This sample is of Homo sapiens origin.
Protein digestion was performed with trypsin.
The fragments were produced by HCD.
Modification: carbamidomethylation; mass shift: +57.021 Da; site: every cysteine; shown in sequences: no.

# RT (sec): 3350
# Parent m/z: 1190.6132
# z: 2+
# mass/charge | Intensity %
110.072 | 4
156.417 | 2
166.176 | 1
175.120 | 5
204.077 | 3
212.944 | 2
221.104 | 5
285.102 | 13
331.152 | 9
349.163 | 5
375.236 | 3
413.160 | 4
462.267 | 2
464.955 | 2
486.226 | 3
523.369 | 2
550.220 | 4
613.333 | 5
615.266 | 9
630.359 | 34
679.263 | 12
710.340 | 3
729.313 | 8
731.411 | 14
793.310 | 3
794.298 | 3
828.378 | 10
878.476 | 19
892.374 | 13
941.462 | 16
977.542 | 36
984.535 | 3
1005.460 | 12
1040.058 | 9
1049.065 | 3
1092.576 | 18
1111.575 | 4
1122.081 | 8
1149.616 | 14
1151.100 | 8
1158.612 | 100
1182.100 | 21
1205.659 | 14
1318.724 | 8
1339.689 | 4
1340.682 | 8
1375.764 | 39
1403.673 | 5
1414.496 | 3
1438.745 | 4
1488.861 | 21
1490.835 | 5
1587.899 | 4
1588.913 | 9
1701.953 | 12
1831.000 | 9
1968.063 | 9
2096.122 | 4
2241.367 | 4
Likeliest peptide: HM[+15.9949]QHENVIGLLDVFTPASSLR (confidence 99%)
Elemental formula: C104H166N30O32S
Calculated mass: 2379.2005 Da
Explained intensity: 85%
Backbone bonds with an ion: 17 of 20
Taxon: Homo sapiens
Observed mass: 2379.212 Da
Residues the ladder does not order: G9-L10, P16-A17, S19-L20
Fragment annotation: 1158.612 [precursor-CH4SO^2+] | 1375.764 [y13] | 977.542 [y9] | 630.359 [y6] | 1488.861 [y14] | 1182.100 [precursor-NH3^2+] | 878.476 [y8] | 1092.576 [y10] | 941.462 [b8-CH4SO] | 1205.659 [y11] | 731.411 [y7] | 285.102 [b2] | 892.374 [b7] | 1701.953 [y16] | 679.263 [b5] | 1005.460 [b8] | 828.378 [b7-CH4SO] | 1831.000 [y17] | 615.266 [b5-CH4SO] | 1040.058 [y19-NH3^2+] | 1968.063 [y18] | 1122.081 [y20^2+] | 729.313 [b6-CH4SO] | 221.104 [b2-CH4SO] | 175.120 [y1] | 349.163 [b3-CH4SO] | 1403.673 [b12] | 613.333 [y6-NH3] | 550.220 [b4] | 413.160 [b3] | 2096.122 [y19] | 1587.899 [y15] | 110.072 [H immonium] | 1111.575 [b10-CH4SO] | 1438.745 [b13-CH4SO] | 793.310 [b6] | 375.236 [y3] | 984.535 [y18^2+] | 462.267 [y4]